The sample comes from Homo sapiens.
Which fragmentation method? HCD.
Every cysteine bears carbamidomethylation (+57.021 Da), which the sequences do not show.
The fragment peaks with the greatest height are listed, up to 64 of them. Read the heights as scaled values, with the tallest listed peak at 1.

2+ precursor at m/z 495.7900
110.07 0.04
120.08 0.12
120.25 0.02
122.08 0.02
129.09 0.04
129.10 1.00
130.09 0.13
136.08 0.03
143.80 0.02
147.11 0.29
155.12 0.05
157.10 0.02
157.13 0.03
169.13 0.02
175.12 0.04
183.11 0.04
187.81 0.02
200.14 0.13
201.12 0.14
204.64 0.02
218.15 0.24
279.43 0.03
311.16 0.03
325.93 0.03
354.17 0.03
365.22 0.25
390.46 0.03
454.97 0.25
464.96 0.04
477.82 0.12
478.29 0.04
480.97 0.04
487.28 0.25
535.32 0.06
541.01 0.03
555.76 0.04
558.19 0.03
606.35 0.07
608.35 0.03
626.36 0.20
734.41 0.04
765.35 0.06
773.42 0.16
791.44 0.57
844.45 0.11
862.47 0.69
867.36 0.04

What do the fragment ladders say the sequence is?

In neutral form, the 2+ precursor at m/z 495.7900 has a mass of 989.565 Da.

y ladder (C-terminus first), start = water + proton (19.018):
y1 147.11: +128.09 = K
y2 218.15: +71.04 = A
y3 365.22: +147.07 = F
y4 478.29: +113.07 = L/I
y5 535.32: +57.03 = G
y6 606.35: +71.03 = A
y(n) 734.41: +128.06 = a mass that would fit Q, or A + G
y(n) 791.44: +57.03 = G
y(n) 862.47: +71.03 = A
Subtracting the last y ion from MH+: 128.10 = K

b ions read from the N-terminal end; the starting point is a proton (1.007):
b2 200.14: +199.13 = a mass that would fit A + K
b(n) 626.36: +426.22 = unidentified residues
b(n) 773.42: +147.06 = F
b(n) 844.45: +71.03 = A
Gap from the last b ion to MH+ - H2O: 128.11 = K

Putting the steps together: KAG{128.06}AGLFAK. This is not a full sequence. I and L are not distinguished.

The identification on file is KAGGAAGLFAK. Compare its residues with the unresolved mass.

GA weighs 128.059, for the gap of 128.06.
Its calculated mass is 989.566 Da, and the precursor gives 989.565.

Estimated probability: 0.99
Fragment annotation:
147.11 → y1 +K
218.15 → y2 +A
365.22 → y3 +F
478.29 → y4 +L
535.32 → y5 +G
606.35 → y6 +A
734.41 → y8 +GA
791.44 → y9 +G
862.47 → y10 +A
200.14 → b2 +KA
626.36 → b8
773.42 → b9 +F
844.45 → b10 +A
129.10 → y1-H2O
130.09 → y1-NH3
201.12 → y2-NH3
183.11 → b2-NH3
608.35 → b8-H2O
487.28 → p-NH3²⁺
120.08 → Imm-F